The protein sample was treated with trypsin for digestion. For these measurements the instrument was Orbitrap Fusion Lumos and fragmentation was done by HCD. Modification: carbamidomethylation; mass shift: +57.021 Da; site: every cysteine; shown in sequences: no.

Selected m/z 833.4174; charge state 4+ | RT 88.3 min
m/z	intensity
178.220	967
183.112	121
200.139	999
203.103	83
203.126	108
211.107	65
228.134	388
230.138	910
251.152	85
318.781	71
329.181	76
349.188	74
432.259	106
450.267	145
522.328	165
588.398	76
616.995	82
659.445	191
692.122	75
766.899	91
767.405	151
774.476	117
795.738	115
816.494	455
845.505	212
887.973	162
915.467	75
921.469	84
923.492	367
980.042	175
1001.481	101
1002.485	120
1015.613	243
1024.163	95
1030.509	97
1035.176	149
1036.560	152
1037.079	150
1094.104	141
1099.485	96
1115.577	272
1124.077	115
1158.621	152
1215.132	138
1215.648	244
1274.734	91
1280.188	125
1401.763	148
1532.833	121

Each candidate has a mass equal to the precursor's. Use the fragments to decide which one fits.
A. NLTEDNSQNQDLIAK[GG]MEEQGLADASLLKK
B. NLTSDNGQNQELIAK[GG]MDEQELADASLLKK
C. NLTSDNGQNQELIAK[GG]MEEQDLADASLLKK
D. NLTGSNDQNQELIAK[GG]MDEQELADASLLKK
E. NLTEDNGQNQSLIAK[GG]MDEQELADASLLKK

It's A: NLTEDNSQNQDLIAK[GG]MEEQGLADASLLKK.

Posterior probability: 0.99
Peaks accounted for: y5 (588.40), y6 (659.45), y7 (774.48), y8 (845.51), y10 (1015.61), y13 (1401.76), y14 2+ (766.90), y15 2+ (887.97), y16 2+ (923.49), y17 2+ (980.04), y18 2+ (1036.56), y19 2+ (1094.10), y21 2+ (1215.13), y26 3+ (1001.48), y27 3+ (1035.18), b2 (228.13), b3 (329.18), b2-NH3 (211.11), a2 (200.14), y14 2+ isotope (767.41)